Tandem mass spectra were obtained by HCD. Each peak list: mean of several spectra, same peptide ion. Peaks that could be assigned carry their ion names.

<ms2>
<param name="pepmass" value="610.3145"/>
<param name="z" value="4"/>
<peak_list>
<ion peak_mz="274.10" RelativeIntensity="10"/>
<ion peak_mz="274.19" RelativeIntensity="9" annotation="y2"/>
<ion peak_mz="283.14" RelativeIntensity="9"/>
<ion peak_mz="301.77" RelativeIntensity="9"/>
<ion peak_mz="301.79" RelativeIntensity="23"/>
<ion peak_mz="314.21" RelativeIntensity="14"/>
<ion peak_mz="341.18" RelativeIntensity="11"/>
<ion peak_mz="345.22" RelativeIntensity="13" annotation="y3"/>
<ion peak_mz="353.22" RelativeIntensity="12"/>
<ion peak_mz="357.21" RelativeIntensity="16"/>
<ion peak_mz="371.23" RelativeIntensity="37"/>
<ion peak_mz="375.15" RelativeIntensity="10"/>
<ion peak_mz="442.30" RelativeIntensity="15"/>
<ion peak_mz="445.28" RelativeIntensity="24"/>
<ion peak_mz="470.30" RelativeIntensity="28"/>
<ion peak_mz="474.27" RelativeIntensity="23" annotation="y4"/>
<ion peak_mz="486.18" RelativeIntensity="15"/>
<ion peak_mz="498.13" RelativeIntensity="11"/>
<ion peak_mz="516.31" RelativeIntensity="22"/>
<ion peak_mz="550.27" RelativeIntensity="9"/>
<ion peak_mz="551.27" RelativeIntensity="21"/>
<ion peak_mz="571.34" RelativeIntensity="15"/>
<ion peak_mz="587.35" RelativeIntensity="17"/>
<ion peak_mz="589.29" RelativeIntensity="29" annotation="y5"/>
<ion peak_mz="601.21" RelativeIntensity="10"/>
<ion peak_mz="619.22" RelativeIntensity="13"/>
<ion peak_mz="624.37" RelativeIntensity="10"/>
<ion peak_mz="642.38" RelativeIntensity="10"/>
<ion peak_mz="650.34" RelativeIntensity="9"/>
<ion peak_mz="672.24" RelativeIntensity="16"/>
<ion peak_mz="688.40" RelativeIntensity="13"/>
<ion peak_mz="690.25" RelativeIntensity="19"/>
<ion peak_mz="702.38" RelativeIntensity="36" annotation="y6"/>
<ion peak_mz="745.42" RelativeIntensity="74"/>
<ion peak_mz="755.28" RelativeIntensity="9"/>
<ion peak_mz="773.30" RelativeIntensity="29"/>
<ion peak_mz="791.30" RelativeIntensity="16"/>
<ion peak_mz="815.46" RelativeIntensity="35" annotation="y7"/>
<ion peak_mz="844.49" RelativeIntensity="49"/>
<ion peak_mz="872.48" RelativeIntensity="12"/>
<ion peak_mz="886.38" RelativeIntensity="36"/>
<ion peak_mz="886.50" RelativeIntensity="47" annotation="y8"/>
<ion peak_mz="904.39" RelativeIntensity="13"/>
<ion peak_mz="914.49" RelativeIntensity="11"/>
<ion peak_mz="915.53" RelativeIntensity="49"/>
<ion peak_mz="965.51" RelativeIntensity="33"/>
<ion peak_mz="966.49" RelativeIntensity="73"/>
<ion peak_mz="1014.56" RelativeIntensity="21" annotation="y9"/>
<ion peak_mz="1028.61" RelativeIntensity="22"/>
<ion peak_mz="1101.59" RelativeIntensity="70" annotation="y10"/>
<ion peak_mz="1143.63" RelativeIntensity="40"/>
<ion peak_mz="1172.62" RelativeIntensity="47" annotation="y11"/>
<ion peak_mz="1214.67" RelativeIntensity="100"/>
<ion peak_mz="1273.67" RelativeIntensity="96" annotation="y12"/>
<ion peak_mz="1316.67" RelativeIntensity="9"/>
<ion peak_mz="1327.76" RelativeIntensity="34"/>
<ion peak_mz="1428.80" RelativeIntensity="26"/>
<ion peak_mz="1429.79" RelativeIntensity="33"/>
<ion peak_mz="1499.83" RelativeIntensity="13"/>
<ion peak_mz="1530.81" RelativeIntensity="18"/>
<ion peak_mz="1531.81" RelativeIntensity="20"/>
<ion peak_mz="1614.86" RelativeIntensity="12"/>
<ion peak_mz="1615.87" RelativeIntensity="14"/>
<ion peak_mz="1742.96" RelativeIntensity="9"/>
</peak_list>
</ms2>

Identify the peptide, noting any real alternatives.
EMVQKIVT[Phospho]GVTASQALLDEAVR
Match probability: 0.95
Next best: nothing close

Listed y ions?
y2, y3, y4, y5, y6, y7, y8, y9, y10, y11 and y12.

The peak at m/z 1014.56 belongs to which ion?
mz=1014.56; ion=y9; description=the last 9 residues (QALLDEAVR), charge 1+